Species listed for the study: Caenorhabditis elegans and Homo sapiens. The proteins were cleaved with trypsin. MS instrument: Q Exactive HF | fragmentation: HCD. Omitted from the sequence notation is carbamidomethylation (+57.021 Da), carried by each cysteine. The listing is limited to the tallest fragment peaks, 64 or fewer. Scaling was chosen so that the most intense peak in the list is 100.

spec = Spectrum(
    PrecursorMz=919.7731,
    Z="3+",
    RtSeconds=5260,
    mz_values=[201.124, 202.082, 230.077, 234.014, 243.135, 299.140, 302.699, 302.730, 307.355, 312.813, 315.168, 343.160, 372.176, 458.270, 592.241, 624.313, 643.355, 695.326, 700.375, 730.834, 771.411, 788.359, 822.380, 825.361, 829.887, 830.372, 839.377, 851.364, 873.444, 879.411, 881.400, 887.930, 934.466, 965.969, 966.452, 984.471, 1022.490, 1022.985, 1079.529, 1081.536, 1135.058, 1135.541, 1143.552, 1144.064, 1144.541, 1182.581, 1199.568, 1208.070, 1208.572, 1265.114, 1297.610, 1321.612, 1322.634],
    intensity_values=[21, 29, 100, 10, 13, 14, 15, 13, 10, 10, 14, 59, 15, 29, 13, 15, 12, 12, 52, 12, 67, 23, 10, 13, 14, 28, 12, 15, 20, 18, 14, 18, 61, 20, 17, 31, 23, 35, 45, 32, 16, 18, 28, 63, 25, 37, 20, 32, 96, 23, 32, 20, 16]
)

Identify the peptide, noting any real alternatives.
1) NDLEELNRPGHNADTFYAGNAPVSR: firm, 99%

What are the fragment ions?
b2 = 230.08, y8 = 771.41, y9 = 934.47, b3 = 343.16, y7 = 700.38, y11 = 1182.58, y19++ M+1 = 1022.99, y12 = 1297.61, y22++ = 1208.07, b9 = 1081.54, b8 = 984.47, a2 = 202.08, y4 = 458.27, b15-NH3++ = 830.37, y21++ = 1143.55, y19++ = 1022.49, b14++ = 788.36, y22-NH3++ = 1199.57, b8-H2O = 966.45, int LEE = 372.18, b15-H2O++ = 829.89, a3 = 315.17, int LE = 243.14, y6 = 643.36, b12++ = 695.33